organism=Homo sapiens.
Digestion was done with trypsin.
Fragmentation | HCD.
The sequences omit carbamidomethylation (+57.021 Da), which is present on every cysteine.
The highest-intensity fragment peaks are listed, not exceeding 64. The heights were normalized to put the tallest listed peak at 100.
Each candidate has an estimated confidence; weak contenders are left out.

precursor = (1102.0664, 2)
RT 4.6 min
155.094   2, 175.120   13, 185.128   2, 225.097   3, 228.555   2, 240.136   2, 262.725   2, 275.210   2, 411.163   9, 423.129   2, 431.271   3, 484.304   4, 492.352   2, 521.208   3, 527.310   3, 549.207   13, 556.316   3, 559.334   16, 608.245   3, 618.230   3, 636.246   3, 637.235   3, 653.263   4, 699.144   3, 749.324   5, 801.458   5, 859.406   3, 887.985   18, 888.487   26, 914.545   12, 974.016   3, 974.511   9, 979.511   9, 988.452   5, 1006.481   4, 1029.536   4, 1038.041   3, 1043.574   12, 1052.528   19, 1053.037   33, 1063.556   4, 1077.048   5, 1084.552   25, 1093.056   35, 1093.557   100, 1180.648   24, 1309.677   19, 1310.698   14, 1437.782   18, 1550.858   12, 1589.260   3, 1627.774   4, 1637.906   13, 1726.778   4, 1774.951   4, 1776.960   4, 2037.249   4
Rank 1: QQGDHSLKEHELLEQQKR
Chance of being right: 0.99
Monoisotopic mass: 2202.1141 Da | Bond coverage: 14 of 17 | Protein: Splicing factor 3B subunit 2 (SF3B2, Q13435) | Precursor neutral mass: 2202.118 Da
Fragment annotation:
  175.12 y1
  431.27 y3
  559.33 y4
  801.46 y6
  914.55 y7
  1043.57 y8
  1180.65 y9
  1309.68 y10
  1437.78 y11
  1550.86 y12
  1637.91 y13
  1774.95 y14
  887.99 y14^2
  974.02 y16^2
  1038.04 y17^2
  653.26 b6
  1029.54 y17-NH3^2
  411.16 b4-H2O
  549.21 b5-NH3
  636.25 b6-NH3
  749.32 b7-NH3
  1627.77 b14-NH3
  1006.48 b17-NH3^2
  1093.06 p-H2O^2
  1093.56 p-NH3^2
  225.10 internal HS
  888.49 y14^2+i